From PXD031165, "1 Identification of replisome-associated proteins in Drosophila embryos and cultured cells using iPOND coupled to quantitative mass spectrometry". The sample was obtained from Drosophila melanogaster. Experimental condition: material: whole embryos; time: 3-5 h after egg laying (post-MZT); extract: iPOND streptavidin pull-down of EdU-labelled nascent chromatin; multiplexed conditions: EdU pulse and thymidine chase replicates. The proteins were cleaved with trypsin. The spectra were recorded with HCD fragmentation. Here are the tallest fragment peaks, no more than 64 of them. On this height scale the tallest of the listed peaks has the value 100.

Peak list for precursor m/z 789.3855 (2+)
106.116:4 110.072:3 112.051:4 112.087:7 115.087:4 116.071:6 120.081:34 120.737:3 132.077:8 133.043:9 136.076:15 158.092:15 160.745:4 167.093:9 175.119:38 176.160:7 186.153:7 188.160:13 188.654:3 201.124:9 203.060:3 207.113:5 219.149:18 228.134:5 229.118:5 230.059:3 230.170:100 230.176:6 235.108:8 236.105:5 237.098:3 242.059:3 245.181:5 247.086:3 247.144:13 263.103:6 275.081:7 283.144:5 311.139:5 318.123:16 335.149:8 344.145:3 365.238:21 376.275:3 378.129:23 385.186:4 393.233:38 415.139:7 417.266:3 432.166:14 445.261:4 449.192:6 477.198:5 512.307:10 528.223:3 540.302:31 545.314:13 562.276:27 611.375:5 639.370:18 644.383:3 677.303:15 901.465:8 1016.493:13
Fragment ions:
  175.119 y1
  335.149 y2
  449.192 y3
  562.276 y4
  677.303 y5
  393.233 b1
  540.302 b2
  639.370 b3
  901.465 b5
  1016.493 b6
  158.092 y1-NH3
  318.123 y2-NH3
  432.166 y3-NH3
  365.238 a1
  512.307 a2
  611.375 a3
  201.124 int DI-CO
  219.149 int FV-CO
  228.134 int IN
  229.118 int DI
  235.108 int FD-CO
  247.086 int NC(cam)-CO
  247.144 int FV
  263.103 int FD
  275.081 int NC(cam)
  344.145 int DDI
  378.129 int FDD
  477.198 int VFDD
  112.087 imm. R-NH3
  120.081 imm. F
  133.043 imm. C(cam)
  136.076 imm. Y
  230.170 tag ion
Proposed peptides:
1. (tmt)-YFVFDDINC(cam)R, 0.99
Modified residues: a TMT 6/10/11-plex tag on the N-terminus and carbamidomethylation on C9; Formula: C69[13C]4H105N16[15N]O20S; Matched intensity: 78%; Bonds covered: 8 of 9; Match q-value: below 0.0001; Protein: Nuclear protein localization protein 4 homolog (Npl4, Q9VBP9); Protein's organism: Drosophila melanogaster; Order not fixed by the main ion series: F4-D5